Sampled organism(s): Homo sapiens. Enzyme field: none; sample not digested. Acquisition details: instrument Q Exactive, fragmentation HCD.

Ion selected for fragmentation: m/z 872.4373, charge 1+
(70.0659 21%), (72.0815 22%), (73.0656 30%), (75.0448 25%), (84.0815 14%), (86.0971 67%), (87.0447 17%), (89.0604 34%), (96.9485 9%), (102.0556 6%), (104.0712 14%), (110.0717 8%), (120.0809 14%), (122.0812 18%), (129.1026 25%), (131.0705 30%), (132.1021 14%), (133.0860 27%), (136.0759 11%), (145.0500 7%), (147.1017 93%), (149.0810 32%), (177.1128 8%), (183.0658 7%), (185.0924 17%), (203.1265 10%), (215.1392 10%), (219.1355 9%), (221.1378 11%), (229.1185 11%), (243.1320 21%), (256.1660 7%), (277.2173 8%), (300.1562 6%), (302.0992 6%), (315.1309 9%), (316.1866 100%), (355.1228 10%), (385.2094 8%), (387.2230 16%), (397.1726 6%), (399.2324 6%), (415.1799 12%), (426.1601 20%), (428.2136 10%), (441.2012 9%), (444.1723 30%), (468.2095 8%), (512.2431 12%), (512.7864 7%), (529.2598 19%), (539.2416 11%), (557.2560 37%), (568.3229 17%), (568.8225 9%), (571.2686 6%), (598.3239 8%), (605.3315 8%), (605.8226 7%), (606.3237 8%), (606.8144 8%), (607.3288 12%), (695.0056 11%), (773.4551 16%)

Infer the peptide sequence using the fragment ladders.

With a charge of 1+, the precursor at m/z 872.4373 amounts to 871.430 Da as a neutral molecule.

For the y series, read from the C-terminus and start from water plus a proton (19.018):
y1 132.1021: +113.0843 = L/I
y2 219.1355: +87.0334 = S
y3 316.1866: +97.0511 = P
y4 387.2230: +71.0364 = A
Beyond the last y ion, up to the whole peptide (MH+): 485.21 = residues not identified by this step

b series from the N-terminal end, starting value H+ (1.007):
b2 243.1320: +242.1247 = a gap, perhaps E + L/I, or K + N
b3 300.1562: +57.0242 = G
b4 415.1799: +115.0237 = D
b6 557.2560: +142.0761 = a gap consistent with A + A
Gap between the last b ion and the whole peptide (MH+, less water): 297.17 = residues not identified by this step

b 415.1799 plus y 387.2230 differs from the neutral mass plus two protons by 71.04 = A

So far the sequence reads <gap 242.1247>GDAAPSL, with masses in place of the unread parts. L is written for L/I.

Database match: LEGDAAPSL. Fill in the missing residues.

242.1247 Da is LE, whose residues add up to 242.127.
Calculated mass 871.429 Da; observed 871.430 Da.

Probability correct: 98%
Identified fragments:
m/z 70.0659: P immonium
m/z 86.0971: L/I immonium
m/z 102.0556: E immonium
m/z 132.1021: y1+
m/z 215.1392: a2+
m/z 219.1355: y2+
m/z 243.1320: b2+
m/z 300.1562: b3+
m/z 302.0992: EGD internal
m/z 315.1309: GDAA internal
m/z 316.1866: y3+
m/z 387.2230: y4+
m/z 397.1726: b4-H2O+
m/z 415.1799: b4+
m/z 468.2095: b5-H2O+
m/z 529.2598: a6+
m/z 539.2416: b6-H2O+
m/z 557.2560: b6+